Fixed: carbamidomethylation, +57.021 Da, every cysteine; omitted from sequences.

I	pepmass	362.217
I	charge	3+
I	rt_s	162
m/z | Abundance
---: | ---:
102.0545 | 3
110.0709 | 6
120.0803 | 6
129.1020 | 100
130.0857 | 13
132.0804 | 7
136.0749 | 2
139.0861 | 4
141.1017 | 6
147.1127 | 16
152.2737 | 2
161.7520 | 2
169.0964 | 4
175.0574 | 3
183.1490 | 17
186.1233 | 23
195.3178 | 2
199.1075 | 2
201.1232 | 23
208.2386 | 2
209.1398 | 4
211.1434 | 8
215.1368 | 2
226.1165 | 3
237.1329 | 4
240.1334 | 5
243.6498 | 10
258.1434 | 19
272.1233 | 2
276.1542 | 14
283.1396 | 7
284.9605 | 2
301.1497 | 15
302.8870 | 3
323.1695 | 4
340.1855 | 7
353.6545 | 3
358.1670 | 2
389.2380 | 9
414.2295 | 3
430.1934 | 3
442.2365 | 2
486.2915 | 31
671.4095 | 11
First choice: GKDIGKPIEK
Match confidence: secure, 99%
Formula: C48H85N13O15
Monoisotopic mass: 1083.6288 Da
Share of listed intensity explained: 75%
Bonds covered: 7 of 9
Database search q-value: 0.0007
Order not fixed by the main ion series: G1-K2, G5-K6
What each peak is: y1 at 147.1127, y2 at 276.1542, y3 at 389.2380, y4 at 486.2915, y4++ at 243.6498, y6 at 671.4095, b2 at 186.1233, b3 at 301.1497, b4 at 414.2295, y1-H2O at 129.1020, y1-NH3 at 130.0857, y2-H2O at 258.1434, b2-NH3 at 169.0964, b3-H2O at 283.1396, b4-NH3++ at 199.1075, PI-CO internal at 183.1490, PI internal at 211.1434, PIE internal at 340.1855, immonium E at 102.0545

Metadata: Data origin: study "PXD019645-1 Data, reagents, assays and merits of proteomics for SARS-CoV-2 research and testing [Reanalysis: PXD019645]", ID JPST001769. The digestion used trypsin. Mass spectrometer used: Orbitrap Fusion Lumos.